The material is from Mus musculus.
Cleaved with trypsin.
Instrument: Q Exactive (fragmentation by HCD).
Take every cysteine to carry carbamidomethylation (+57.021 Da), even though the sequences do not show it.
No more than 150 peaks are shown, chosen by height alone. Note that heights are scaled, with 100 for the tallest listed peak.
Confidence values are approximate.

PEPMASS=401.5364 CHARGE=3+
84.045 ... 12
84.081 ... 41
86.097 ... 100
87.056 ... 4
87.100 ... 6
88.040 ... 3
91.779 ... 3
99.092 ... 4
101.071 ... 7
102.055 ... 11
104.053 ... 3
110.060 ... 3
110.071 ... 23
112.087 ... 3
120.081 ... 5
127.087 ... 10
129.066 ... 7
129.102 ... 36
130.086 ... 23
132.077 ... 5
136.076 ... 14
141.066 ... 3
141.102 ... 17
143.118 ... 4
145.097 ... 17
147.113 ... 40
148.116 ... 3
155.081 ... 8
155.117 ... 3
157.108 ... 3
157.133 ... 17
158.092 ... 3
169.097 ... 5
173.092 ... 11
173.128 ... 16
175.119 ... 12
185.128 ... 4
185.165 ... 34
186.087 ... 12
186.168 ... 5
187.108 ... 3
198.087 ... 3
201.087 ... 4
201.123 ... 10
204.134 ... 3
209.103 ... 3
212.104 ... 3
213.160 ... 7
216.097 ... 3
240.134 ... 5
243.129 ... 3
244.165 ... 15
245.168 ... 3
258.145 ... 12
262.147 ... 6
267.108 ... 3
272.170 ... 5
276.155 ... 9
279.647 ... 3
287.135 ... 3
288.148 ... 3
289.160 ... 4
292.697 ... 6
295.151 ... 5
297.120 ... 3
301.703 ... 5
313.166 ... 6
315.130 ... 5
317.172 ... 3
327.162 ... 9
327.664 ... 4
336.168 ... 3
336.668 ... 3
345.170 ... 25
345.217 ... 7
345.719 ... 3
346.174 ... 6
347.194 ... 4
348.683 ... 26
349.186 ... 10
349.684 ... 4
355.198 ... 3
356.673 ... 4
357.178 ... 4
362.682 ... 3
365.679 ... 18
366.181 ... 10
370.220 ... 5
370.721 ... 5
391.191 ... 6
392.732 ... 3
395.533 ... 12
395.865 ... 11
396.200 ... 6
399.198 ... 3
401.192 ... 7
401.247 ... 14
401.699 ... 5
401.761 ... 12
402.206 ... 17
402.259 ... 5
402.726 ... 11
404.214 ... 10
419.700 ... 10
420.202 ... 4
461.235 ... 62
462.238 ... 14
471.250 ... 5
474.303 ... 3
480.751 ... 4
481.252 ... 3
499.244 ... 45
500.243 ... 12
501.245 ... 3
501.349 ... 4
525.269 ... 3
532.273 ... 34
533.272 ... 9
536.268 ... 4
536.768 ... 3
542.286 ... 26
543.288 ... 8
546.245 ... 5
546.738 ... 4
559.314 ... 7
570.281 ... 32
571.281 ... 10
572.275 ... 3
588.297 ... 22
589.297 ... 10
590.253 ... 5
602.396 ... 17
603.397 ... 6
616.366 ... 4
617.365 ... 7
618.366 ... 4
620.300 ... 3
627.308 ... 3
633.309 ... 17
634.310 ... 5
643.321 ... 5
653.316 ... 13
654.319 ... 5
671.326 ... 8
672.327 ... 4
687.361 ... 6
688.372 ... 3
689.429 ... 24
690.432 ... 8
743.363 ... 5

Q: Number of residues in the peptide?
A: Length: 13 residues.

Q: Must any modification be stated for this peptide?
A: Negative.

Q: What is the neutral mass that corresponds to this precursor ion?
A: First m/z − 1.00728, then × 3: 1201.587 Da.

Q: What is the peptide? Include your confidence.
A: RMGPGATAGGAEK (0.99)

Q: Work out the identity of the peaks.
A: 461.235 y5+, 499.244 b5+, 84.081 immonium K-NH3, 147.113 y1+, 129.102 y1-H2O+, 532.273 y6+, 570.281 b6+, 542.286 a6+, 345.170 b3+, 130.086 y1-NH3+, 462.238 y5+ iso1, 653.316 b7-H2O+, 258.145 y2-H2O+, 500.243 b5+ iso1, 395.533 p-H2O+++, 186.087 int. AGG, 84.045 immonium E-H2O, 102.055 immonium E, 395.865 p-H2O+++ iso1, 419.700 b10-H2O++, 404.214 y4+, 571.281 b6+ iso1, 327.162 b3-H2O+, 533.272 y6+ iso1, 276.155 y2+, 671.326 b7+, 543.288 a6+ iso1, 346.174 b3+ iso1, 391.191 b9-H2O++, 396.200 p-H2O+++ iso2, 471.250 a5+, 654.319 b7-H2O+ iso1, 743.363 y9-H2O+, 315.130 int. GGAE, 672.327 b7+ iso1, 347.194 y3+, 420.202 b10-H2O++ iso1, 501.245 b5+ iso2, 112.087 immonium R-NH3, 336.168 b7++, 362.682 b8-H2O++, 317.172 a3+, 288.148 b2+, 148.116 y1+ iso1, 104.053 immonium M, 212.104 int. GPG, 287.135 int. TAGG